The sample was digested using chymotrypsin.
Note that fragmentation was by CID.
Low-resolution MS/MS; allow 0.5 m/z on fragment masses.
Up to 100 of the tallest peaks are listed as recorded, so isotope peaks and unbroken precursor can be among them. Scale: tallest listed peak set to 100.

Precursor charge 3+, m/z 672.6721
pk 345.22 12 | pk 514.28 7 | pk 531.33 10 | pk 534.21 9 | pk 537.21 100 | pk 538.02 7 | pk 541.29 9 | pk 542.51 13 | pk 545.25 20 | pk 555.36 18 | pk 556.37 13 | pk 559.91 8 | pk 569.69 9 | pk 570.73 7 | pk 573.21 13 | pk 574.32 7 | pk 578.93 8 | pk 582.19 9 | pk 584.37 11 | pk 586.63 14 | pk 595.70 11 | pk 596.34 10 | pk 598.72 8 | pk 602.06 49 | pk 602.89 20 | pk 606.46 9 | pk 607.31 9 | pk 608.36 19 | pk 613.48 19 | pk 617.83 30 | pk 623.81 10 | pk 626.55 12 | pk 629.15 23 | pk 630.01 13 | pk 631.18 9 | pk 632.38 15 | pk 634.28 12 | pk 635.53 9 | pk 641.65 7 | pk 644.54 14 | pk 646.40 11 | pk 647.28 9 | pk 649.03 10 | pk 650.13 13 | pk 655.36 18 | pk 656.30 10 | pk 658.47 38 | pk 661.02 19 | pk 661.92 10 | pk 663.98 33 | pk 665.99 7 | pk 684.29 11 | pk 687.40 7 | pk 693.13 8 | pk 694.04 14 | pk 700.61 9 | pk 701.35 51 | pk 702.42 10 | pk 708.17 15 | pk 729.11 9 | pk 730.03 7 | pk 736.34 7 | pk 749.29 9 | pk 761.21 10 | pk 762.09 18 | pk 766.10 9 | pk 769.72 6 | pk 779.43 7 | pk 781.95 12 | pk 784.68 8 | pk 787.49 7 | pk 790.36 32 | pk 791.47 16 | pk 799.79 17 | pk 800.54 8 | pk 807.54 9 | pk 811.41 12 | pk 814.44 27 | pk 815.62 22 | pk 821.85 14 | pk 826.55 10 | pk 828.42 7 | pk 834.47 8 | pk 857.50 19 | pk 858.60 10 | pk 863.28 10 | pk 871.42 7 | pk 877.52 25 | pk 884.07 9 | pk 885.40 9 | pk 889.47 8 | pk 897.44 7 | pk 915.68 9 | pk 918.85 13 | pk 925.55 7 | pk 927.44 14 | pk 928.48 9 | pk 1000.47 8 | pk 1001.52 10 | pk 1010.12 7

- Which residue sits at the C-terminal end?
  Phenylalanine, F.

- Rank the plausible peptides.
  DVSRDKIC[Carbamidomethyl]DLLVANNHF
Estimated confidence: 99%

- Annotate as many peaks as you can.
  * 531.33 = y4
* 545.25 = b9(2+) or a5
* 573.21 = b5
* 602.06 = y10(2+) or b10(2+)
* 658.47 = y11(2+) or b11(2+)
* 684.29 = b6-NH3 or y6-NH3
* 701.35 = y6 or b6
* 814.44 = y7 or b7
* 857.50 = b15(2+)
* 927.44 = y8
* 928.48 = y8 M+1

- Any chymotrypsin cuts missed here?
  The chain stayed uncut after L10 and L11, which makes 2.